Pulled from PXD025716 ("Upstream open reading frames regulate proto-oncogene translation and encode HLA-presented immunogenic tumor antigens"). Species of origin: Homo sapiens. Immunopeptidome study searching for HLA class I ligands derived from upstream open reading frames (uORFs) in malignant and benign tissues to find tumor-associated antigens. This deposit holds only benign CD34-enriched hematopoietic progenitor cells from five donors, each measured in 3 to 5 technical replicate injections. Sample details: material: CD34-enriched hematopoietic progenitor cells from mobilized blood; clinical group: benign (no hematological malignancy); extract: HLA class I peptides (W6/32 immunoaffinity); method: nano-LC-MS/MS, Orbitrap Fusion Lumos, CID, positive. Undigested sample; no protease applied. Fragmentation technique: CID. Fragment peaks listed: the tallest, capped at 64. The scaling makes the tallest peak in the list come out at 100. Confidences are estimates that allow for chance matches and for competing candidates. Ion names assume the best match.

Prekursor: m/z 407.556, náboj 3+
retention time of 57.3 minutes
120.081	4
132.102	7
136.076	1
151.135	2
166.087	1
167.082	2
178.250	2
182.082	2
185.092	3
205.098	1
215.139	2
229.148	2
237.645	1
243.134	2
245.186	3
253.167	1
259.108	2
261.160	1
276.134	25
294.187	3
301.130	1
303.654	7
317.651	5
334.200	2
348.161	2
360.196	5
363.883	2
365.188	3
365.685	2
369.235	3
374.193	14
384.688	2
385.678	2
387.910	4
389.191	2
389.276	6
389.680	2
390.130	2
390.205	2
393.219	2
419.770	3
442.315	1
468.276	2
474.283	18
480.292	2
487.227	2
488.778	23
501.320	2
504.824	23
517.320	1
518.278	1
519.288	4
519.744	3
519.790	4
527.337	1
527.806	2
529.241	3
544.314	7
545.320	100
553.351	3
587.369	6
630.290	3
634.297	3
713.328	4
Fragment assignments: 132.102 y1 +L | 474.283 y3 +WR | 237.645 y3 2+ | 587.369 y4 +L | 294.187 y4 2+ | 487.227 b4 | 634.297 b5 +F | 317.651 b5 2+ | 374.193 b6 2+ +L | 365.188 b6-H2O 2+ | 120.081 Imm-F
Sequence: SRQDFLWRL, 95%
Chemical formula: C56H85N17O14
Matched intensity: 18%
Cleavages seen: 4 of 8
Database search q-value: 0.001
From protein: Regulator of microtubule dynamics protein 3 (RMDN3, Q96TC7)
Neutral mass: 1219.646 Da
Stretches of unproven order: S1-D4, W7-R8